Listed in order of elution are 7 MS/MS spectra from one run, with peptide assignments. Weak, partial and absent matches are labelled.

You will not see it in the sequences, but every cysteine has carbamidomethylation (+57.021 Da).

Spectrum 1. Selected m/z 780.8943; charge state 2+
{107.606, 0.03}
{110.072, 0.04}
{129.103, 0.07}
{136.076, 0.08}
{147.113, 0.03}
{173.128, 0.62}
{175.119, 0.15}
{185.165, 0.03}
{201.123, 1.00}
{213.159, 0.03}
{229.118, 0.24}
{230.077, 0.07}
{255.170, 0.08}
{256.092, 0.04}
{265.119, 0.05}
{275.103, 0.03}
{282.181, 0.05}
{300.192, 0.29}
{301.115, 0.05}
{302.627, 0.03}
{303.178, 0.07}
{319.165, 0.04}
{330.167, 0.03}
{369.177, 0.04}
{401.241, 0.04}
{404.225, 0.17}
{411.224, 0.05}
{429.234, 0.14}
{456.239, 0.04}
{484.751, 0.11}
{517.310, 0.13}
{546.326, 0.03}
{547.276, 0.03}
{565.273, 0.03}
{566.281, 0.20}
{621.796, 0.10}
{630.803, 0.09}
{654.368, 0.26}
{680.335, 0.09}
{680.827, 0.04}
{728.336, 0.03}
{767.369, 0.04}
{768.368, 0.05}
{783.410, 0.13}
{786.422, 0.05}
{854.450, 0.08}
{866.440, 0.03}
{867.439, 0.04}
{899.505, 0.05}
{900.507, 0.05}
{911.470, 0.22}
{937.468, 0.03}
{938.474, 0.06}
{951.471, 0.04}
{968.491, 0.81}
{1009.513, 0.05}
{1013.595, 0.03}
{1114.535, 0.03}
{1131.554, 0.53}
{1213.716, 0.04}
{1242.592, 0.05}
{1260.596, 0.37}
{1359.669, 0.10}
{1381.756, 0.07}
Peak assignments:
175.119,y1
303.178,y2
404.225,y3
517.310,y4
654.368,y5
783.410,y6
854.450,y7
911.470,y8
456.239,y8 2+
968.491,y9
484.751,y9 2+
1131.554,y10
566.281,y10 2+
1260.596,y11
630.803,y11 2+
1359.669,y12
680.335,y12 2+
201.123,b2
300.192,b3
429.234,b4
951.471,y9-NH3
1114.535,y10-NH3
1242.592,y11-H2O
621.796,y11-H2O 2+
282.181,b3-H2O
411.224,b4-H2O
173.128,a2
401.241,a4
185.165,internal LV-CO
213.159,internal LV
229.118,internal VE
110.072,imm. H
136.076,imm. Y
Leading candidate: SLVEYGGAEHLTQR as its M+1 isotope, confident
Bond coverage: 12 of 13 | Source protein: Ankyrin repeat domain containing protein (EmuJ_000151300, A0A087VZT6) | Protein's organism: Echinococcus multilocularis | Precursor neutral mass: 1559.774 Da (M+1 peak)

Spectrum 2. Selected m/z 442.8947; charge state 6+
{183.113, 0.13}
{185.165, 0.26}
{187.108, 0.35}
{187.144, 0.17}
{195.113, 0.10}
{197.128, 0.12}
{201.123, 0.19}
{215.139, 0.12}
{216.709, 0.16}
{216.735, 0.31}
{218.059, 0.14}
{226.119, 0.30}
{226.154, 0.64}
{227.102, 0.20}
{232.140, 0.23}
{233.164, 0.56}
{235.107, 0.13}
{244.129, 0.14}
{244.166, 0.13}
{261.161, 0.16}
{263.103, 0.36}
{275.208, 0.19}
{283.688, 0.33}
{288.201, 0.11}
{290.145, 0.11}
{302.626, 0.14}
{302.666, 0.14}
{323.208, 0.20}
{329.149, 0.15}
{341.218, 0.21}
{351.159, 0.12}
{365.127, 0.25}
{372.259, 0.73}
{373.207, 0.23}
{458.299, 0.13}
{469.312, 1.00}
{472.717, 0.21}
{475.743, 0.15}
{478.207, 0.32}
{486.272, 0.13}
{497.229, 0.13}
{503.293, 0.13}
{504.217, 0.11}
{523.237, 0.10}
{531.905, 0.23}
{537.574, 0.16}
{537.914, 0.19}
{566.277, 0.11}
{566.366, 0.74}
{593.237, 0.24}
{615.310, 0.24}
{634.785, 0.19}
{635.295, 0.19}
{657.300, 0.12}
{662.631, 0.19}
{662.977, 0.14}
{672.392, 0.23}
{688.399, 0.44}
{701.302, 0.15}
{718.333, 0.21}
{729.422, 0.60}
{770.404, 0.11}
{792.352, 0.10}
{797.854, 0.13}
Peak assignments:
275.208,y2
372.259,y3
469.312,y4
566.366,y5
283.688,y5 2+
218.059,b2
365.127,b3
718.333,b6
472.717,b8 2+
537.574,b13 3+
662.631,b16 3+
701.302,b6-NH3
351.159,b6-NH3 2+
323.208,internal PPK
537.914,b13 3+ 13C
Leading candidate: CGFKPQPEQYHHTLFDVPPPKK as its M+2 isotope, fairly confident
Bond coverage: 10 of 21 | Source protein: Epidermal growth factor receptor kinase (EmuJ_000099700, A0A087VYN4) | Protein's organism: Echinococcus multilocularis | Precursor neutral mass: 2651.325 Da (M+2 peak)

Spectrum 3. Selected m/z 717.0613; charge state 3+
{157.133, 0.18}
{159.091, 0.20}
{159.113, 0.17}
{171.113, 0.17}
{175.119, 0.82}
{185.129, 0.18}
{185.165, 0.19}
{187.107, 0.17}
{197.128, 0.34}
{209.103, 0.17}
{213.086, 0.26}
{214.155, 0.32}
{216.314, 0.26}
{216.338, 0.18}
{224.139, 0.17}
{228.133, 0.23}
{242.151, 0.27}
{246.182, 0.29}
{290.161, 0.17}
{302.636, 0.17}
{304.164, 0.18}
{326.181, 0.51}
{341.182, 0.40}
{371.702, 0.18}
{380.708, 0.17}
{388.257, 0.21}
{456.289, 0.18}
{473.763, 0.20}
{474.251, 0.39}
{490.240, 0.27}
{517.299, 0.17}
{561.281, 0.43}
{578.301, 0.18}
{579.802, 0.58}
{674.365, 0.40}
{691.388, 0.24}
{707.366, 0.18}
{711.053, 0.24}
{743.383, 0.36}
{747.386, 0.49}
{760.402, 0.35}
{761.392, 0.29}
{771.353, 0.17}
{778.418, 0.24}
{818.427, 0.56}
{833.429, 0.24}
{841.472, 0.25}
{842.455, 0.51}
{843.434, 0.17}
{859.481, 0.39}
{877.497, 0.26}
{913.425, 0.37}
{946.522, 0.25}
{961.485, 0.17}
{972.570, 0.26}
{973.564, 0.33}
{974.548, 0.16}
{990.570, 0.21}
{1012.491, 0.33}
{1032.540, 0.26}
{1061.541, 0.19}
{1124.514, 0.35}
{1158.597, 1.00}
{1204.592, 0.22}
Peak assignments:
246.182,y2
159.113,y3 2+
388.257,y4
517.299,y5
747.386,y7
818.427,y8
946.522,y9
473.763,y9 2+
1061.541,y10
1158.597,y11
579.802,y11 2+
242.151,b2
578.301,b5
691.388,b6
778.418,b7
877.497,b8
990.570,b9
224.139,b2-H2O
490.240,b4-NH3
561.281,b5-NH3
674.365,b6-NH3
760.402,b7-H2O
761.392,b7-NH3
380.708,b7-H2O 2+
859.481,b8-H2O
972.570,b9-H2O
214.155,a2
711.053,precursor-NH3 3+
157.133,internal AI-CO
171.113,internal AV
185.129,internal AI
187.107,internal SV
209.103,internal HA
213.086,internal PD
341.182,internal PDK
Leading candidate: QLQHAISVLPDKATEEAAVK as its M+1 isotope, confident
Bond coverage: 14 of 19 | Source protein: Mitochondrial proton/calcium exchanger protein (EmuJ_000890400, A0A068YD90) | Protein's organism: Echinococcus multilocularis | Precursor neutral mass: 2148.162 Da (M+1 peak)

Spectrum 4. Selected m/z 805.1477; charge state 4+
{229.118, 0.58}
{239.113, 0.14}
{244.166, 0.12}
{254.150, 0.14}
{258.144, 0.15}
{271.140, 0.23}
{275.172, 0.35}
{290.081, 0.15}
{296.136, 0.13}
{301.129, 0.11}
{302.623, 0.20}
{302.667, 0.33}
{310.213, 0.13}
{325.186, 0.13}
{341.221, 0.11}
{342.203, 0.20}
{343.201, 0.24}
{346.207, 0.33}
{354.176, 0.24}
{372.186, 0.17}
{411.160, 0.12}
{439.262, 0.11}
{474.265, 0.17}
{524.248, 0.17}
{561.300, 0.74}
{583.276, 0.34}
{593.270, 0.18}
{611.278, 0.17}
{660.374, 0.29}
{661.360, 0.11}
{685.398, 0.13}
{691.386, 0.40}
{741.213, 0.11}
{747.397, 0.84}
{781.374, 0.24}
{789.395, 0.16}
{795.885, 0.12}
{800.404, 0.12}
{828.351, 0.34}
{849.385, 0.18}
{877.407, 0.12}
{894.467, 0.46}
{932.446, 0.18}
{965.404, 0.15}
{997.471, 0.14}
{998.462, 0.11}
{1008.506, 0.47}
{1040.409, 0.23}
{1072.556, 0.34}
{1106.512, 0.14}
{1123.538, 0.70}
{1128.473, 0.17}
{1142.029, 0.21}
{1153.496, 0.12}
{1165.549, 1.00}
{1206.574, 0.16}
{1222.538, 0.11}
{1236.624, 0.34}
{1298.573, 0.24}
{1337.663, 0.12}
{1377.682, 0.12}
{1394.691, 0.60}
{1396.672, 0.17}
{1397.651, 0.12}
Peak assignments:
828.351,y8
965.404,y9
1128.473,y10
1298.573,y12
1397.651,y13
849.385,y15 2+
296.136,b3
411.160,b4
524.248,b5
611.278,b6
258.144,y2-H2O
1394.691,y26-H2O 2+
593.270,b6-H2O
789.395,b8-H2O
800.404,precursor-H2O 4+
Leading candidate: GHTDISPVKGETVVVHYVGIYHGGDEHGEK as its M+1 isotope, fairly confident
Bond coverage: 10 of 29 | Source protein: peptidylprolyl isomerase (EmuJ_001186200, A0A068XYL6) | Protein's organism: Echinococcus multilocularis | Precursor neutral mass: 3216.562 Da (M+1 peak)

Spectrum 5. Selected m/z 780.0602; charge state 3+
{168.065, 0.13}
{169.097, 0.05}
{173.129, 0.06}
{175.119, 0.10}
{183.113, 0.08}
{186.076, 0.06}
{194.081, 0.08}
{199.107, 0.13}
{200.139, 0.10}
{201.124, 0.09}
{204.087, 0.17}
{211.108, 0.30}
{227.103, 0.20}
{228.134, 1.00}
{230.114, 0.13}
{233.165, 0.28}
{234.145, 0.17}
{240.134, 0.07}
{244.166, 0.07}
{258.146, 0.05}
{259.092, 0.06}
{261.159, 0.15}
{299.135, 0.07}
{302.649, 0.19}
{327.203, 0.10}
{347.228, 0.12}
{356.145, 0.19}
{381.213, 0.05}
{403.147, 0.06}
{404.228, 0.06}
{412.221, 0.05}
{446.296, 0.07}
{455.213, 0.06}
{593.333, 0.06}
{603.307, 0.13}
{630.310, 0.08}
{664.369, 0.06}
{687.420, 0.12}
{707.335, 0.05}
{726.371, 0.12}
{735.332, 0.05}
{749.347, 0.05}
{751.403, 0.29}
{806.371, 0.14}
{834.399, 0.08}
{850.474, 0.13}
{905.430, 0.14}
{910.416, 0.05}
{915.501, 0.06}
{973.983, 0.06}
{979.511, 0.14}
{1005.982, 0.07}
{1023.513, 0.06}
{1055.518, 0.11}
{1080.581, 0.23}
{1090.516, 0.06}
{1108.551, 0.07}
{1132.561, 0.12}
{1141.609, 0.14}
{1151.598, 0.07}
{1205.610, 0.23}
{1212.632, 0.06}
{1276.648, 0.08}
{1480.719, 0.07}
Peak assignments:
234.145,y2
347.228,y3
446.296,y4
593.333,y5
664.369,y6
751.403,y7
850.474,y8
979.511,y9
1108.551,y10
1205.610,y11
603.307,y11 2+
1276.648,y12
1480.719,y14
1005.982,y19 2+
1055.518,y20 2+
228.134,b2
327.203,b3
1132.561,b11
1141.609,y11-CH4SO
630.310,y12-NH3 2+
973.983,y19-CH4SO 2+
211.108,b2-NH3
200.139,a2
169.097,internal AP
173.129,internal LS-CO
183.113,internal LS-H2O
199.107,internal PE-CO
201.124,internal LS
227.103,internal PE
240.134,internal EK-H2O
258.146,internal EK
259.092,internal EE
356.145,internal PEE
403.147,internal GSEE
404.228,internal KGFA
455.213,internal PEEV
Leading candidate: VQVGSEEKGFAPEEVSAM(ox)VLSK as its M+1 isotope, confident
Bond coverage: 14 of 21 | Precursor neutral mass: 2337.159 Da (M+1 peak)

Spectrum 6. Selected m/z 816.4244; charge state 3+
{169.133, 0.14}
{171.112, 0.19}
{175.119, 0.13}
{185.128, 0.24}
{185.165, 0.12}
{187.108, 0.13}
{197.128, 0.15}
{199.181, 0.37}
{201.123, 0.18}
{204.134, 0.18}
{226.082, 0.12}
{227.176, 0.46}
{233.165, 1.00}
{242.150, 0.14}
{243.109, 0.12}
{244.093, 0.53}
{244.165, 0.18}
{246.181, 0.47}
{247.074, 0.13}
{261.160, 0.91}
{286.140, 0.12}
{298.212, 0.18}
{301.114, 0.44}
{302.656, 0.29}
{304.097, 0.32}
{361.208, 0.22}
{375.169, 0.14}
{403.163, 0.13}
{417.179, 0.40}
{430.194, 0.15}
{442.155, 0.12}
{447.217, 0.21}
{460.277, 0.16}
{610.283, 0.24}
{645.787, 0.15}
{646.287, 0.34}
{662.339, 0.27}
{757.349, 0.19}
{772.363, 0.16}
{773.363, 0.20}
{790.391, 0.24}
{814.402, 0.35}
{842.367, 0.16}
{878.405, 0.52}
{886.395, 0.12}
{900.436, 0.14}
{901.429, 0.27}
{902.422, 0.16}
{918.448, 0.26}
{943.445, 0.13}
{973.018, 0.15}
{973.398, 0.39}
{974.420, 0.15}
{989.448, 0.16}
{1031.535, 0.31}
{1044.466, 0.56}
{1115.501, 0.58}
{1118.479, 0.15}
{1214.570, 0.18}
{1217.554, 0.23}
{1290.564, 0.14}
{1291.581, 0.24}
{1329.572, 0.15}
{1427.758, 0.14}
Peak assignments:
246.181,y2
361.208,y3
460.277,y4
662.339,y6
790.391,y7
918.448,y8
1031.535,y9
261.160,b2
773.363,y7-NH3
900.436,y8-H2O
901.429,y8-NH3
233.165,a2
430.194,internal QSDV
Leading candidate: FLINQCDKPVTVLQQSDVDVK as its M+1 isotope, leaning; else FLIN(deam)QCDKPVTVLQQSDVDVK, doubtful
The 1 Da shift has two readings: isotope or deamidation.
Source protein: Leucine rich repeat containing protein 16C (EmuJ_000685100, A0A068YAL7) | Protein's organism: Echinococcus multilocularis | Precursor neutral mass: 2446.251 Da (M+1 peak)

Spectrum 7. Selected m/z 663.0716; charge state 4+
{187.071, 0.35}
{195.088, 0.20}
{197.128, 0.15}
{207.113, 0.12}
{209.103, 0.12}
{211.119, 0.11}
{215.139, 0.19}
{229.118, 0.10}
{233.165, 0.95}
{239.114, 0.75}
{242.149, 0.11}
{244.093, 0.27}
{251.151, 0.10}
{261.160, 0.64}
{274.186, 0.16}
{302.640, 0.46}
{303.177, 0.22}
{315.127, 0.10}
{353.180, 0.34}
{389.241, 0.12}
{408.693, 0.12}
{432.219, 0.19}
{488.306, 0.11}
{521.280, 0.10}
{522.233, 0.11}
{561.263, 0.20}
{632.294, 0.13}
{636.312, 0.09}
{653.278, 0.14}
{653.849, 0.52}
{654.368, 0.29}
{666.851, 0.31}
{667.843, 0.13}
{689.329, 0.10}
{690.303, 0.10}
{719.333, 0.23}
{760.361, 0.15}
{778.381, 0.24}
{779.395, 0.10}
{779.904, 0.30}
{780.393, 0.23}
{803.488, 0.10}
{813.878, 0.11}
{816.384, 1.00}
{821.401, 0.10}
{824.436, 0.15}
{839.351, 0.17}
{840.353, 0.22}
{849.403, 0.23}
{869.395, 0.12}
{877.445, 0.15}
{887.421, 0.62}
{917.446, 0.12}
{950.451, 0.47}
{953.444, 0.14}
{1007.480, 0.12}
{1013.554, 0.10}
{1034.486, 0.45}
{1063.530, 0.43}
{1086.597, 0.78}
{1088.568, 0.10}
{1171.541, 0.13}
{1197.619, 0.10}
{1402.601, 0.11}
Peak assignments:
303.177,y3
432.219,y4
561.263,y5
632.294,y6
719.333,y7
816.384,y8
408.693,y8 2+
887.421,y9
1034.486,y10
1171.541,y11
1402.601,y13
821.401,y24 3+
187.071,b2
244.093,b3
315.127,b4
636.312,b7
778.381,b9
877.445,b10
869.395,y9-H2O
813.878,y15-NH3 2+
689.329,b8-H2O
760.361,b9-H2O
242.149,internal AAV
Leading candidate: ADGAALHAAVQQLACHFAPSAEEGAR as its M+1 isotope, fairly confident
Bond coverage: 16 of 25 | Source protein: NADH-ubiquinone oxidoreductase 75 kDa subunit, mitochondrial (EmuJ_001075900, A0A068YLU2) | Protein's organism: Echinococcus multilocularis | Precursor neutral mass: 2648.257 Da (M+1 peak)

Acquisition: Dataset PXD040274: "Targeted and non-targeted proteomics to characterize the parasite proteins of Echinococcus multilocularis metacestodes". The sample was prepared from Echinococcus multilocularis. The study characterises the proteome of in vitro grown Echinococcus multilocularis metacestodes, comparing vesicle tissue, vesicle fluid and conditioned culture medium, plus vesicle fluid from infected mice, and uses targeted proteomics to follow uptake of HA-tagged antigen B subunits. Sample details: material: metacestode vesicle tissue; method: nanoLC C18, Q Exactive, data-dependent label-free. The peptides come from proteins digested with trypsin. Fragmentation was carried out by HCD.